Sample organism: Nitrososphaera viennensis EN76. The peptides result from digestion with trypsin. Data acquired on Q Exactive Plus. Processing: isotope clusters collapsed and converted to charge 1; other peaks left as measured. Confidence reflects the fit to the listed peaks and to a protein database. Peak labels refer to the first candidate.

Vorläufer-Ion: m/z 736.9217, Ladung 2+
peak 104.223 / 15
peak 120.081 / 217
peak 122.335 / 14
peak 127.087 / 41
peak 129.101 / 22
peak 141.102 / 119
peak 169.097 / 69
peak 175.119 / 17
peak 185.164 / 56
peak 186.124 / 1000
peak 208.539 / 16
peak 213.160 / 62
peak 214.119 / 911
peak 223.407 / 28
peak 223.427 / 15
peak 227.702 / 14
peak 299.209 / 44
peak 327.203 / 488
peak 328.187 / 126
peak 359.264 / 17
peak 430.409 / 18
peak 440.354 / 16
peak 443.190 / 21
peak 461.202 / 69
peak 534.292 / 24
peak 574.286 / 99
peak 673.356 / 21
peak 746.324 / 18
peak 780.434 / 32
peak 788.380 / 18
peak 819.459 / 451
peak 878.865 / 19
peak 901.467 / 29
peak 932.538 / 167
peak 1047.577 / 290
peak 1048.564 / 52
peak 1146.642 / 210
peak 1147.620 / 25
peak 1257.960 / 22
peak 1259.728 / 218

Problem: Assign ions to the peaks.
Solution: [(359.264, "y3 +IVK"), (819.459, "y7"), (932.538, "y8 +L"), (1047.577, "y9 +D"), (1146.642, "y10 +V"), (1259.728, "y11 +L"), (214.119, "b2 +NV"), (327.203, "b3 +L"), (129.101, "y1-H2O"), (186.124, "a2"), (299.209, "a3"), (185.164, "int VL-CO"), (213.160, "int VL"), (328.187, "int LVD"), (461.202, "int PFSE"), (574.286, "int PFSEI"), (673.356, "int PFSEIV"), (120.081, "F immonium")]

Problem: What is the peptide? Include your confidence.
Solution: {"NVLVDLPFSEIVK": 0.99}

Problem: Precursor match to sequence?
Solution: Theoretical m/z 736.9216; mass error +0.1 ppm.

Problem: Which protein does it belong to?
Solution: Uncharacterized protein (NVIE_010650, A0A060HNZ6), residues 53 to 65.

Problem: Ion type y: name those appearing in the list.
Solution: y3, y7, y8, y9, y10 and y11.